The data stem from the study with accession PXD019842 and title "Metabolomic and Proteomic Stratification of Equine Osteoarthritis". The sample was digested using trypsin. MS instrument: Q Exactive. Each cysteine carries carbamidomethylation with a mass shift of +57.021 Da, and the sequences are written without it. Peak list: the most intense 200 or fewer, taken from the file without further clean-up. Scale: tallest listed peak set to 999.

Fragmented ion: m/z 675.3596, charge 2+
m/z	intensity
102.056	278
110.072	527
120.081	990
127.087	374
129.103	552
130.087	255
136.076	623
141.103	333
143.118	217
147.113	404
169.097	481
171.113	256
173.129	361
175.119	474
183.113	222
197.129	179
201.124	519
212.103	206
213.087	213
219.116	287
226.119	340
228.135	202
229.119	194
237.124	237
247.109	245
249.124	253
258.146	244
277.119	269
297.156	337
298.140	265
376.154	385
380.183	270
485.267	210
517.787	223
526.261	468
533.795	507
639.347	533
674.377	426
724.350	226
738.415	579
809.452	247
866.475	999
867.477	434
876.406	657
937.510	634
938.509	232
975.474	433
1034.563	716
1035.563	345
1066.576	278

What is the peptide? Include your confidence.
LSDPAGAVIYTSR (0.99)

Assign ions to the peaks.
175.119 (y1); 526.261 (y4); 639.347 (y5); 738.415 (y6); 809.452 (y7); 866.475 (y8); 937.510 (y9); 1034.563 (y10); 517.787 (y10 2+); 201.124 (b2); 183.113 (b2-H2O); 298.140 (b3-H2O); 173.129 (a2); 226.119 (PAG internal); 228.135 (GAV internal); 297.156 (PAGA internal); 136.076 (immonium Y); 867.477 (y8 isotope); 938.509 (y9 isotope); 1035.563 (y10 isotope)

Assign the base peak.
It is y8 at m/z 866.475: the last 8 residues (GAVIYTSR), charge 1+.

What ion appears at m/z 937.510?
Ion y9 is the peak at m/z 937.510: the last 9 residues (AGAVIYTSR), charge 1+.

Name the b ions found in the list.
b2.